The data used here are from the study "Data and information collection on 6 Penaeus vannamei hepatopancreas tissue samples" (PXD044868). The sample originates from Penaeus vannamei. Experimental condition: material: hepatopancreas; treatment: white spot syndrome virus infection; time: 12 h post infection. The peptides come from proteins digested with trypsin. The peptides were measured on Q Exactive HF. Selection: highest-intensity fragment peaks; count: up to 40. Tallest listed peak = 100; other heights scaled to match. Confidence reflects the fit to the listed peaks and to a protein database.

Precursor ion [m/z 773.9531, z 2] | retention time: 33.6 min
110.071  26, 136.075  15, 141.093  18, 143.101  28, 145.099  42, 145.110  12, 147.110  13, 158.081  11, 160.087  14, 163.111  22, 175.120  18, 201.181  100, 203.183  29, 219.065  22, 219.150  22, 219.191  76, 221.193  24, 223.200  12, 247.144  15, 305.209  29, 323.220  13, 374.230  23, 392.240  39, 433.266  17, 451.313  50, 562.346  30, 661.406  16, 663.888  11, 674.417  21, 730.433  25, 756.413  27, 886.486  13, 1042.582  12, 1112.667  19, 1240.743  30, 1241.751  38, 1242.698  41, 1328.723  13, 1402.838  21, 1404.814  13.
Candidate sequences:
* [+304.2054]-SIGVSNFSK[+304.2054] [confident]
Modified residues: an iTRAQ 8-plex tag on the N-terminus and an iTRAQ 8-plex tag on K9
Monoisotopic mass: 1545.8976 Da
Mass error: -3.9 ppm
Matched intensity: 21%
Protein's organism: Penaeus vannamei
Precursor neutral mass: 1545.892 Da
Peak annotations:
mz,ion
451.313,y1
886.486,y5
1042.582,y7
392.240,b1
562.346,b3
661.406,b4
730.433,b5-H2O
305.209,whole tag